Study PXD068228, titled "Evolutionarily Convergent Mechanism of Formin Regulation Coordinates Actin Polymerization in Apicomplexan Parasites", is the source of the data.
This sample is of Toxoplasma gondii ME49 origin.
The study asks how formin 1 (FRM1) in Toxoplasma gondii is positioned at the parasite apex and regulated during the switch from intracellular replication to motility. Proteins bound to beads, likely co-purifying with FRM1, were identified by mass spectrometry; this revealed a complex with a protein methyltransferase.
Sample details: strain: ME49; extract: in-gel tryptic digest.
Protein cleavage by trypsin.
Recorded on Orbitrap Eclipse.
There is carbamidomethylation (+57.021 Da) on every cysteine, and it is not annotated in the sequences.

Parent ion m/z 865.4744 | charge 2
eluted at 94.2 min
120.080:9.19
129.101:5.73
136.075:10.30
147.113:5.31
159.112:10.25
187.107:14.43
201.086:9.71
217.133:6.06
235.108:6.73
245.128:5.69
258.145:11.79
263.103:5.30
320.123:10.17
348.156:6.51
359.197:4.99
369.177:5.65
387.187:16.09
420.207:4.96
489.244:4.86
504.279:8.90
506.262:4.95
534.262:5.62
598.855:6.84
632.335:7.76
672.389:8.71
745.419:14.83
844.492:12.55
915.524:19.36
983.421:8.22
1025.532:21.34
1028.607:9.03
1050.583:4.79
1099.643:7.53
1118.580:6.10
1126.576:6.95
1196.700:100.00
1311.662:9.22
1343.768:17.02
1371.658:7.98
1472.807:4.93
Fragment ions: {"147.113": "y1 +K", "504.279": "y5", "632.335": "y6 +Q", "745.419": "y7 +L", "844.492": "y8 +V", "915.524": "y9 +A", "1028.607": "y10 +L", "1099.643": "y11 +A", "1196.700": "y12 +P", "598.855": "y12++", "1343.768": "y13 +F", "672.389": "y13++", "1472.807": "y14 +E", "187.107": "b2 +SV", "258.145": "b3 +A", "387.187": "b4 +E", "534.262": "b5 +F", "129.101": "y1-H2O", "369.177": "b4-H2O", "159.112": "a2", "506.262": "a5", "201.086": "internal-AE", "217.133": "internal-FP-CO", "245.128": "internal-FP", "348.156": "internal-AEF", "120.080": "Imm-F"}
Peptide candidates:
1. SVAEFPALAVLQSGNVK 0.99
PTMs: none
Monoisotopic mass: 1728.9410 Da
Mass error: -3.9 ppm
Intensity explained: 75%
Bonds covered: 12 of 16
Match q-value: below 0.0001